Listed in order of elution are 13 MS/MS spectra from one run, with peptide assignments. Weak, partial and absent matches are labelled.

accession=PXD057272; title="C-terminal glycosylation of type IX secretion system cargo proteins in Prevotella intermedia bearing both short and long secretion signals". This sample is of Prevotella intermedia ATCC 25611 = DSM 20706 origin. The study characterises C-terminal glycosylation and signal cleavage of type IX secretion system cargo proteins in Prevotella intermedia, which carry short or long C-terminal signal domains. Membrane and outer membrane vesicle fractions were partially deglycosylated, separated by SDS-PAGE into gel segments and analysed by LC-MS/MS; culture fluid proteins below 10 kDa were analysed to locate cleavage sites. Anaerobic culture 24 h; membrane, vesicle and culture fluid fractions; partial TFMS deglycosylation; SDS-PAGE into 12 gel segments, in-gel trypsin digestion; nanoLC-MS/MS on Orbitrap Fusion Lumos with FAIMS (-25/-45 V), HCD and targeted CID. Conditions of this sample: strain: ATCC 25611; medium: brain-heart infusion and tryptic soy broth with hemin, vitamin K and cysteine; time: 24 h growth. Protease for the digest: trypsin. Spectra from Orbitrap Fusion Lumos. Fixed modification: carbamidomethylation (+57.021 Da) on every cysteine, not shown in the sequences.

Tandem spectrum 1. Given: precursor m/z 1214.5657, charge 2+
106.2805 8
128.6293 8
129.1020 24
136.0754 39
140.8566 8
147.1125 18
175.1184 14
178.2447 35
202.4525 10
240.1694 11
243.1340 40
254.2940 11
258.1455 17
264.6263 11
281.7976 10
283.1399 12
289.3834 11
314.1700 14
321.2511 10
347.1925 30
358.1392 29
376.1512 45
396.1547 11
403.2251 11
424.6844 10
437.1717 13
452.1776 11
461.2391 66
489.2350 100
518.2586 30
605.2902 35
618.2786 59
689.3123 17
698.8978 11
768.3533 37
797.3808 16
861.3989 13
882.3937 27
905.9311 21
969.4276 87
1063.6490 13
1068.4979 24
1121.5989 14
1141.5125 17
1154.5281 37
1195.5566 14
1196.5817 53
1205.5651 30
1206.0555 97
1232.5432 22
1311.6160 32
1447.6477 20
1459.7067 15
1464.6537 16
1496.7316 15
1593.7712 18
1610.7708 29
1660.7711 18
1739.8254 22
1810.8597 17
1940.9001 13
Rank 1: (-18.01)-ETYLEAENGKDKVSNYSGNAEK (prob. 75%); alternatively anything else (prob. 25%)
Observed mass: 2427.117 Da
Fragment assignments:
y1-H2O: 129.1020
imm(Y): 136.0754
y1: 147.1125
internal-LE: 243.1340
y2-H2O: 258.1455
internal-LEA: 314.1700
y3: 347.1925
b3-H2O: 358.1392
b3: 376.1512
internal-SNYS: 452.1776
y4: 461.2391
b4: 489.2350
y5: 518.2586
y6: 605.2902
b5: 618.2786
b6: 689.3123
y7: 768.3533
y15-NH3^2+: 797.3808
y16-H2O^2+: 861.3989
y8: 882.3937
y17^2+: 905.9311
y9: 969.4276
y10: 1068.4979
b21^2+: 1141.5125
y11: 1196.5817
precursor-H2O^2+: 1205.5651
precursor-NH3^2+: 1206.0555
b11: 1232.5432
y12: 1311.6160
b13: 1459.7067
y14: 1496.7316
y15: 1610.7708
b15: 1660.7711
y16: 1739.8254
y17: 1810.8597

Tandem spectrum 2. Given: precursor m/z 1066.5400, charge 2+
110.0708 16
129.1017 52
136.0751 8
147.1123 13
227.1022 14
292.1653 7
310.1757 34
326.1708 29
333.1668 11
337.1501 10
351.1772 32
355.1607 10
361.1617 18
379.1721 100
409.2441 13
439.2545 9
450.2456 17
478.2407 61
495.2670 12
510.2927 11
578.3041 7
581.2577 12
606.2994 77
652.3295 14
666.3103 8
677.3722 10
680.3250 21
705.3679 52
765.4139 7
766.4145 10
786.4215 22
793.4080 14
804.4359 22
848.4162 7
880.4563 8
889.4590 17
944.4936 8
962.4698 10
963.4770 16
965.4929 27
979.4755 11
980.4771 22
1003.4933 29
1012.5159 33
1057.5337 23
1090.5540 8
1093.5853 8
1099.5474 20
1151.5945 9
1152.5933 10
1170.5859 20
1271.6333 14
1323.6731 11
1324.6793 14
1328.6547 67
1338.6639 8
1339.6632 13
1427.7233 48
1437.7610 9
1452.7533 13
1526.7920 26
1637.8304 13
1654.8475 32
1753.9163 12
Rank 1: (+26.02)-AGSHVQVVGTASPEGGAALNQR (prob. 85%); alternatively anything else (prob. 15%)
Mass error: -5.4 ppm | Observed mass: 2131.065 Da | Residues whose order the peaks leave open: A1-H4, P13-E14, G15-R22
Fragment assignments:
imm(H): 110.0708
internal-PE: 227.1022
a4: 351.1772
b4-H2O: 361.1617
b4: 379.1721
a5: 450.2456
b5: 478.2407
a6: 578.3041
b6: 606.2994
a7: 677.3722
b7: 705.3679
y8: 786.4215
b8: 804.4359
b10-H2O: 944.4936
y10: 1012.5159
precursor-H2O^2+: 1057.5337
y11: 1099.5474
y12: 1170.5859
y13: 1271.6333
y14: 1328.6547
y15: 1427.7233
y16: 1526.7920
y17-NH3: 1637.8304
y17: 1654.8475
y18: 1753.9163

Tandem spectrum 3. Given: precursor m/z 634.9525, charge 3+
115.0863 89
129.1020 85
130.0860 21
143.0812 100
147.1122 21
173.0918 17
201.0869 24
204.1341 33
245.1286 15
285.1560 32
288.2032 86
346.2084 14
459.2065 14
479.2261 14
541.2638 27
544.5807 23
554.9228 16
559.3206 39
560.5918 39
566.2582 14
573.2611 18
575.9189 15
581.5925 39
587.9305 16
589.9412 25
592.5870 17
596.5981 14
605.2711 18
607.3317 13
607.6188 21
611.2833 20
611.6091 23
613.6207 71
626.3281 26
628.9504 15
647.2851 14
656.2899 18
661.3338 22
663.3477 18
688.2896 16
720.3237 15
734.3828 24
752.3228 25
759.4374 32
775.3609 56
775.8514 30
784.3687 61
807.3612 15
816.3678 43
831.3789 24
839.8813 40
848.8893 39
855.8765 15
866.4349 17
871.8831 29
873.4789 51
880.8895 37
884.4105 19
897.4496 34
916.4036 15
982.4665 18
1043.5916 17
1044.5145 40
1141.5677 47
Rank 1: AAEGAKDDLDNTM(+15.99)SLLGK with a calcium ion in place of two protons (+37.947 Da) (unlocalised) (prob. 40%); alternatively anything else (prob. 60%)
Observed mass: 1901.836 Da
Fragment assignments:
a2: 115.0863
y1-H2O: 129.1020
y1-NH3: 130.0860
b2: 143.0812
y1: 147.1122
y2: 204.1341
y10-CH4SO^2+: 541.2638
y15^3+: 544.5807
y10^2+: 573.2611
precursor-CH4SO^3+: 613.6207
precursor-H2O^3+: 628.9504
y12-CH4SO^2+: 656.2899
y12^2+: 688.2896
y15-CH4SO^2+: 784.3687
y15-H2O^2+: 807.3612
y15^2+: 816.3678
y16-CH4SO^2+: 848.8893
y16-H2O^2+: 871.8831
y16^2+: 880.8895
y17-CH4SO^2+: 884.4105
y17^2+: 916.4036

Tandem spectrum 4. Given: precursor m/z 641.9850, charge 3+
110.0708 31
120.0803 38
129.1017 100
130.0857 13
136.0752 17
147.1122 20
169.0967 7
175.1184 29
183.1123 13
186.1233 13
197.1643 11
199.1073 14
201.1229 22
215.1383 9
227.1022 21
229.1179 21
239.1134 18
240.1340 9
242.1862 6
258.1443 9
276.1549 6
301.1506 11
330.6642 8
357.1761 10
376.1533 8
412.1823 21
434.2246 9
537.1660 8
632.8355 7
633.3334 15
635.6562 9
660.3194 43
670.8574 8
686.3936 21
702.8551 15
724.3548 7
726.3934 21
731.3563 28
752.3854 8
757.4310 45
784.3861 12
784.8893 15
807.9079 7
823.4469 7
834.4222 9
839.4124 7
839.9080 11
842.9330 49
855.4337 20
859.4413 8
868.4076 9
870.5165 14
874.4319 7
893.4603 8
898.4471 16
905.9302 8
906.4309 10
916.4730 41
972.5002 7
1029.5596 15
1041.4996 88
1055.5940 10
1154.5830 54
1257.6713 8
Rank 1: LDQFM(+31.99)DLIGKAPESAEK (prob. 90%)
Mass error: +1.9 ppm | Observed mass: 1922.933 Da | Residues whose order the peaks leave open: F4-M5, D6-L7, G9-K10, P12-E13, S14-A15
Fragment assignments:
imm(F): 120.0803
y1-H2O: 129.1017
y1-NH3: 130.0857
y1: 147.1122
a2: 201.1229
b2: 229.1179
y2-H2O: 258.1443
y2: 276.1549
y6^2+: 330.6642
b3: 357.1761
y4: 434.2246
y6: 660.3194
y7: 731.3563
y14^2+: 784.3861
y14^2+ isotope: 784.8893
y15-H2O^2+: 839.4124
y15-NH3^2+: 839.9080
y16^2+: 905.9302
y16^2+ isotope: 906.4309
y9: 916.4730
y10: 1029.5596
y12: 1257.6713

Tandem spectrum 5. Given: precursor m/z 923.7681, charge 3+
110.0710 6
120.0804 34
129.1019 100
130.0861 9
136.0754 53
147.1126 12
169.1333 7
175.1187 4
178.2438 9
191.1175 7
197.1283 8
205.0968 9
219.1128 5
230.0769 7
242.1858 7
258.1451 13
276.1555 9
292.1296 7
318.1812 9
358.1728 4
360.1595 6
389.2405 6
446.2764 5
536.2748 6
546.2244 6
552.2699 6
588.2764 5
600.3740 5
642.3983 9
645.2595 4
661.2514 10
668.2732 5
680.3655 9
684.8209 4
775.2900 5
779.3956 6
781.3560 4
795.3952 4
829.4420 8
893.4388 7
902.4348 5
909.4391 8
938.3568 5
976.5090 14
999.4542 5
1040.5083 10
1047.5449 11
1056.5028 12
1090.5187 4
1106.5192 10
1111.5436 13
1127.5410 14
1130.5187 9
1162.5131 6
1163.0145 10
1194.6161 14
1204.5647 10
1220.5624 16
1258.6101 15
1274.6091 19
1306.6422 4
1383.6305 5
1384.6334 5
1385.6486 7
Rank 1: FGIKPVM(+31.99)GEDNYQFAFNDKM(+15.99)IEK (prob. 85%); alternatively anything else (prob. 15%)
Mass error: -0.0 ppm | Observed mass: 2768.282 Da | Residues whose order the peaks leave open: F1-G2, P5-V6, M7-D10, D18-K19
Fragment assignments:
imm(F): 120.0804
y1-H2O: 129.1019
y1-NH3: 130.0861
imm(Y): 136.0754
y1: 147.1126
internal-PV-CO: 169.1333
internal-FA-CO: 191.1175
internal-PV: 197.1283
b2: 205.0968
internal-FA: 219.1128
internal-DN: 230.0769
internal-IK: 242.1858
y2-H2O: 258.1451
y2: 276.1555
internal-YQ: 292.1296
b3: 318.1812
internal-NDK: 358.1728
internal-PVM(+31.99): 360.1595
y3: 389.2405
b4: 446.2764
y4: 536.2748
internal-PVM(+31.99)GE: 546.2244
y5-CH4SO: 600.3740
b6: 642.3983
internal-PVM(+31.99)GED: 661.2514
y6: 779.3956
y7-CH4SO: 829.4420
y7: 893.4388
precursor-CH4SO^3+: 902.4348
y8-CH4SO: 976.5090
y8: 1040.5083
y9-CH4SO: 1047.5449
b10: 1106.5192
y9: 1111.5436
y19-CH4SO^2+: 1130.5187
y19^2+: 1162.5131
y19^2+ isotope: 1163.0145
y10-CH4SO: 1194.6161
b11: 1220.5624
y10: 1258.6101
b12: 1383.6305
b12 isotope: 1384.6334
b12 2nd isotope: 1385.6486

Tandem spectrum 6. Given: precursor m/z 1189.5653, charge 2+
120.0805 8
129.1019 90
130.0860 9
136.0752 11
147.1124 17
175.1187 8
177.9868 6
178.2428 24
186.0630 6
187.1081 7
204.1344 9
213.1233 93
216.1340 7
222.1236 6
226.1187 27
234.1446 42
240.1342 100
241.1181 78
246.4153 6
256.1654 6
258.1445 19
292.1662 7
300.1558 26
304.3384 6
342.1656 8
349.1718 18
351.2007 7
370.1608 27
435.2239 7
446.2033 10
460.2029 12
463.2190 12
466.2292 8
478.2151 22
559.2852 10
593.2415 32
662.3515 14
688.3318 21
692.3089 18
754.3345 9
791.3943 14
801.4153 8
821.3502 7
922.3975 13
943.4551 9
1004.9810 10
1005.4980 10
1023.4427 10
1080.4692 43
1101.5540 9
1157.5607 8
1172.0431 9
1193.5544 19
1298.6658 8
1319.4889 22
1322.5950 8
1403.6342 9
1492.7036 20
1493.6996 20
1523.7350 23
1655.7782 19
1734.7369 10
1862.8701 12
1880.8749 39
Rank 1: (+26.02)-DVEKPQYGLELGTTEVDEDSK (prob. 85%); alternatively anything else (prob. 15%)
Mass error: -0.5 ppm | Observed mass: 2377.116 Da | Residues whose order the peaks leave open: D1-V2, P5-Q6
Fragment assignments:
y1-H2O: 129.1019
y1-NH3: 130.0860
imm(Y): 136.0752
y1: 147.1124
a2: 213.1233
y2-H2O: 216.1340
internal-PQ: 226.1187
y2: 234.1446
internal-EK-H2O: 240.1342
b2: 241.1181
internal-EK: 258.1445
internal-GLE: 300.1558
a3: 342.1656
y3: 349.1718
b3: 370.1608
internal-PQYG: 446.2033
y4-H2O: 460.2029
internal-YGLE: 463.2190
y4: 478.2151
internal-PQYGL: 559.2852
y5: 593.2415
internal-PQYGLE: 688.3318
y6: 692.3089
y7: 821.3502
y8: 922.3975
b8: 943.4551
y18^2+: 1004.9810
y9: 1023.4427
y10: 1080.4692
y11: 1193.5544
b11: 1298.6658
y12: 1322.5950
y14: 1492.7036
y14 isotope: 1493.6996
y15: 1655.7782
y17-H2O: 1862.8701
y17: 1880.8749

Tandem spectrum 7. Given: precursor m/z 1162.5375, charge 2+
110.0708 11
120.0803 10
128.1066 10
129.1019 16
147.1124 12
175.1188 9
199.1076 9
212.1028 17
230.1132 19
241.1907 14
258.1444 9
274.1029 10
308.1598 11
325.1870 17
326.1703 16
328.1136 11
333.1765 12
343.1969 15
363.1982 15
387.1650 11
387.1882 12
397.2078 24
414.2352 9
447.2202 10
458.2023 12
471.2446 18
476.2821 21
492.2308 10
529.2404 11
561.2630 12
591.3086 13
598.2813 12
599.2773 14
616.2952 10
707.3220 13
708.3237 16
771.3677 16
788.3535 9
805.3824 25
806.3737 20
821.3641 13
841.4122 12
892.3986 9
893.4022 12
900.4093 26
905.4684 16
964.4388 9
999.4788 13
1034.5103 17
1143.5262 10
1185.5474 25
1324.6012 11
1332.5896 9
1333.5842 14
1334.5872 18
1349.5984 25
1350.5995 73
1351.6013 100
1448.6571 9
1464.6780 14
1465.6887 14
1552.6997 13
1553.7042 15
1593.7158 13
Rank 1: (+43.01)-LISDYHEVGGYGNAPFNNGEK (prob. 80%); alternatively anything else (prob. 20%)
Observed mass: 2323.060 Da
Fragment assignments:
imm(H): 110.0708
imm(F): 120.0803
a1: 129.1019
y1: 147.1124
y2-H2O: 258.1444
y3: 333.1765
y4: 447.2202
y5: 561.2630
y6: 708.3237
y7-NH3: 788.3535
y7: 805.3824
y13: 1324.6012
b12: 1334.5872
b13: 1448.6571
y15: 1552.6997
y15 isotope: 1553.7042

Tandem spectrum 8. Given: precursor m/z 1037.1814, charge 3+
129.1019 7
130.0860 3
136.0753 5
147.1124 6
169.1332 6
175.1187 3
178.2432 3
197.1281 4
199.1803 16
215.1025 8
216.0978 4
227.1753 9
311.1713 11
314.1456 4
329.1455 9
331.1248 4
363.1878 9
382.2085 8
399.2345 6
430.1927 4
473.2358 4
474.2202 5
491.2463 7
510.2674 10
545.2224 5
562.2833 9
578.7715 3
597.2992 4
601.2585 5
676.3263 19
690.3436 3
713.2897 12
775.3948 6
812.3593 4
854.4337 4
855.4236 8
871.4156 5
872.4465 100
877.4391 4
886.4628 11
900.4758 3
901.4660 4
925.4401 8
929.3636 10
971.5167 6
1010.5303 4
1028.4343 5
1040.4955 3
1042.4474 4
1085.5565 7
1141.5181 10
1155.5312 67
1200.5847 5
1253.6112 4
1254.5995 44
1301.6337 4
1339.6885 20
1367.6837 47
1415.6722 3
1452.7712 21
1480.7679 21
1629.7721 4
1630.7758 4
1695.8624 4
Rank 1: no reliable match
Observed mass: 3108.522 Da

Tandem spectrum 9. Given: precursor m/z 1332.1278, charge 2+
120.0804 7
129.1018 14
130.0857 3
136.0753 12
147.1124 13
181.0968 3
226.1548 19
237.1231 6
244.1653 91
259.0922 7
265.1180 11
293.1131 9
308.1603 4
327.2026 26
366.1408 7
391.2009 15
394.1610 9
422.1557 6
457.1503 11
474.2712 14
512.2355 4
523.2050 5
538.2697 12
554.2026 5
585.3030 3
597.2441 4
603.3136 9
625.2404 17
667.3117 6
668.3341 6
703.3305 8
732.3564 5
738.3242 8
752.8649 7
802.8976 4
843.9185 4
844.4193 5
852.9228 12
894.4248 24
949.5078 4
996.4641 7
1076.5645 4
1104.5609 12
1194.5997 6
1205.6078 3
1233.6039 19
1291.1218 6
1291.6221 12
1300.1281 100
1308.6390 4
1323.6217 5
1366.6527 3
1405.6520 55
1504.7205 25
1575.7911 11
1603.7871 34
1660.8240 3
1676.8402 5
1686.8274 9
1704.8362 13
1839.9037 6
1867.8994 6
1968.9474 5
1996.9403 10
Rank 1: (-18.01)-EQCGPALRPIEGDVVTYEEFM(+15.99)PK (prob. 35%); alternatively anything else (prob. 65%)
Observed mass: 2662.241 Da
Fragment assignments:
imm(F): 120.0804
y1-H2O: 129.1018
y1-NH3: 130.0857
imm(Y): 136.0753
y1: 147.1124
y2-H2O: 226.1548
internal-TY-CO: 237.1231
y2: 244.1653
internal-EE: 259.0922
internal-TY: 265.1180
internal-YE: 293.1131
y3-CH4SO: 327.2026
y3: 391.2009
internal-TYE: 394.1610
internal-YEE: 422.1557
b4: 457.1503
y4-CH4SO: 474.2712
internal-PIEGD: 512.2355
internal-TYEE: 523.2050
y4: 538.2697
b5: 554.2026
a6: 597.2441
y5-CH4SO: 603.3136
b6: 625.2404
y5: 667.3117
b13^2+: 703.3305
y6-CH4SO: 732.3564
b7: 738.3242
b14^2+: 752.8649
b16-H2O^2+: 843.9185
b16-H2O^2+ isotope: 844.4193
b16^2+: 852.9228
b8: 894.4248
y8-CH4SO: 996.4641
a10: 1076.5645
b10: 1104.5609
y10-CH4SO: 1194.5997
a11: 1205.6078
b11: 1233.6039
precursor-CH4SO^2+: 1300.1281
precursor-NH3^2+: 1323.6217
y12-CH4SO: 1366.6527
b13: 1405.6520
b14: 1504.7205
a15: 1575.7911
b15: 1603.7871
a16: 1676.8402
b16-H2O: 1686.8274
b16: 1704.8362
a17: 1839.9037
b17: 1867.8994
a18: 1968.9474
b18: 1996.9403

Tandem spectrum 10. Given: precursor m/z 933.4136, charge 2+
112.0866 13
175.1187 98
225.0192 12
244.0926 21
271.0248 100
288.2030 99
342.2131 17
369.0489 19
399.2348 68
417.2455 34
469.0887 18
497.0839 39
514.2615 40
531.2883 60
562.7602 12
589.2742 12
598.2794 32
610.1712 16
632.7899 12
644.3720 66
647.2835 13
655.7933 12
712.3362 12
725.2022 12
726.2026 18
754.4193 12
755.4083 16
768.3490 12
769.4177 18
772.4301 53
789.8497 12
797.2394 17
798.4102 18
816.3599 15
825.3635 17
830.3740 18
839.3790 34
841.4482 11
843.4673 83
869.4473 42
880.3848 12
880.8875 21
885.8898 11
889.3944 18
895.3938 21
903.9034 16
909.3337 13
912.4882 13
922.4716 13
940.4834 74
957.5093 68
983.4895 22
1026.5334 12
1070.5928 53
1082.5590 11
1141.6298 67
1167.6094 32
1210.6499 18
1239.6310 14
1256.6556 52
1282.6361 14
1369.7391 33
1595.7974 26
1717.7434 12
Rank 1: DQAEIDALNAQINELR, carrying an iron(III) ion in place of three protons (+52.911 Da) at an undetermined site (prob. 90%)
Observed mass: 1864.813 Da
Fragment assignments:
imm(R-NH3): 112.0866
y1: 175.1187
b2: 244.0926
y2: 288.2030
y3-H2O: 399.2348
y3: 417.2455
a4: 469.0887
b4: 497.0839
y4-NH3: 514.2615
y4: 531.2883
b5: 610.1712
y5: 644.3720
y6-H2O: 754.4193
y6-NH3: 755.4083
y6: 772.4301
y7: 843.4673
y8-NH3: 940.4834
y8: 957.5093
y9: 1070.5928
y10: 1141.6298
y11-NH3: 1239.6310
y11: 1256.6556
y12: 1369.7391

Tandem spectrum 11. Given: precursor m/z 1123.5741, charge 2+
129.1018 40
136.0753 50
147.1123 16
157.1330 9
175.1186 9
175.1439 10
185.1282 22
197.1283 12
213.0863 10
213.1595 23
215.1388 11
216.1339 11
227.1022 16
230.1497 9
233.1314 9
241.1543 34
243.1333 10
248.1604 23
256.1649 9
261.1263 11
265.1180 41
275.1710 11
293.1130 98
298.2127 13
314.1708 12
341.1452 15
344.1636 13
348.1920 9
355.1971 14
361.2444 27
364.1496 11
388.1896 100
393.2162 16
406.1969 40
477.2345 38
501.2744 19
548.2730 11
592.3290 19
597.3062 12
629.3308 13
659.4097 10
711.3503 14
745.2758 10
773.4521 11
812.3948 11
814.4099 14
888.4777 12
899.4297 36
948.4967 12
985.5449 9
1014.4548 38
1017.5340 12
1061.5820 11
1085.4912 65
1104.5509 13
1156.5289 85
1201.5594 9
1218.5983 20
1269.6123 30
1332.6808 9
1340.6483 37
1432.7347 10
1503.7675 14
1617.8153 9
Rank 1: (+26.02)-TLM(+15.99)LQNATINSEDNNAILTK (prob. 90%)
Mass error: +3.4 ppm | Observed mass: 2245.134 Da | Residues whose order the peaks leave open: T1-L2, T8-I9, N15-I17
Fragment assignments:
y1-H2O: 129.1018
y1: 147.1123
a2: 213.1595
y2-H2O: 230.1497
b2: 241.1543
y2: 248.1604
internal-AIL: 298.2127
y3: 361.2444
b3: 388.1896
b4: 501.2744
b5: 629.3308
y6: 659.4097
y7: 773.4521
b7: 814.4099
y8: 888.4777
y9: 1017.5340
y10: 1104.5509
y11-NH3: 1201.5594
y11: 1218.5983
b12-H2O: 1340.6483
y13: 1432.7347
y14: 1503.7675
y15: 1617.8153

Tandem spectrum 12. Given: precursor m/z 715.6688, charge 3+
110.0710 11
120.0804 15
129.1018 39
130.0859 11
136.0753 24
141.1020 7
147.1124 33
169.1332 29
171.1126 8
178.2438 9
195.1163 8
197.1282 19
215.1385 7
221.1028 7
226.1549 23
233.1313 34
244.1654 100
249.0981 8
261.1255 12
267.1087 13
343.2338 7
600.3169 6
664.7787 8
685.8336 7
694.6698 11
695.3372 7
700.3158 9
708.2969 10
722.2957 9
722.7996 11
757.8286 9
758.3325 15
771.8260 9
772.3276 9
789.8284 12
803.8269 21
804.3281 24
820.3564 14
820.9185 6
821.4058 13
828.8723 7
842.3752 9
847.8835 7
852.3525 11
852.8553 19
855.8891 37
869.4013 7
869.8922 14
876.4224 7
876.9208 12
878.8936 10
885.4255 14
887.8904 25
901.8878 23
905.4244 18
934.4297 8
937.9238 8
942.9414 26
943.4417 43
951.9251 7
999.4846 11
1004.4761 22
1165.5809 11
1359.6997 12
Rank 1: M(+15.99)LDEGIYVTGFYYPVVPK and a calcium ion in place of two protons (+37.947 Da), position not fixed by the fragments (prob. 40%); alternatively anything else (prob. 60%)
Observed mass: 2143.985 Da
Fragment assignments:
imm(F): 120.0804
y1-H2O: 129.1018
y1-NH3: 130.0859
imm(Y): 136.0753
y1: 147.1124
b2-CH4SO: 197.1282
y2-H2O: 226.1549
a2: 233.1313
y2: 244.1654
b2: 261.1255
y3: 343.2338
y15-H2O^2+: 876.4224
y15-NH3^2+: 876.9208
y15^2+: 885.4255
y16-NH3^2+: 934.4297
y16^2+: 942.9414
y16^2+ isotope: 943.4417
y17^2+: 999.4846

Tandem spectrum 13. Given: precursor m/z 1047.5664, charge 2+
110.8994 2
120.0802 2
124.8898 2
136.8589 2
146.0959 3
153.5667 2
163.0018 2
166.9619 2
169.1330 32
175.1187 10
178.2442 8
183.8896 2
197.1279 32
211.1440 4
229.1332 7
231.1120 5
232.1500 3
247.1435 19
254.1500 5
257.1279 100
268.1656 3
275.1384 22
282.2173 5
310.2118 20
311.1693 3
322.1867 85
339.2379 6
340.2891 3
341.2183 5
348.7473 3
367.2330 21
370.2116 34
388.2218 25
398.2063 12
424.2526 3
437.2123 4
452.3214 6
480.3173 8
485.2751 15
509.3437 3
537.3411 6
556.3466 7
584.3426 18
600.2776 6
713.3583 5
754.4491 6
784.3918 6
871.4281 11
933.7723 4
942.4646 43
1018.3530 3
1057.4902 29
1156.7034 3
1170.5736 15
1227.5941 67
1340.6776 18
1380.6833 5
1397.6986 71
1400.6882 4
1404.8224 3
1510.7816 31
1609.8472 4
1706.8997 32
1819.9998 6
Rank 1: (+26.02)-FTLPVIGLGIDASALYDFR (prob. 90%)
Mass error: -0.7 ppm | Observed mass: 2093.118 Da | Residues whose order the peaks leave open: F1-T2
Fragment assignments:
imm(F): 120.0802
a1: 146.0959
internal-PV-CO: 169.1330
y1: 175.1187
internal-PV: 197.1279
internal-LP: 211.1440
a2: 247.1435
b2-H2O: 257.1279
b2: 275.1384
internal-LPV: 310.2118
y2: 322.1867
internal-IGLG: 341.2183
internal-PVIG: 367.2330
b3-H2O: 370.2116
b3: 388.2218
y3: 437.2123
internal-PVIGL: 480.3173
b4: 485.2751
internal-PVIGLG: 537.3411
a5: 556.3466
b5: 584.3426
y4: 600.2776
y5: 713.3583
b7: 754.4491
y6: 784.3918
y7: 871.4281
y8: 942.4646
y9: 1057.4902
y10: 1170.5736
y11: 1227.5941
y12: 1340.6776
y13-NH3: 1380.6833
y13: 1397.6986
y14: 1510.7816
y15: 1609.8472
y16: 1706.8997
y17: 1819.9998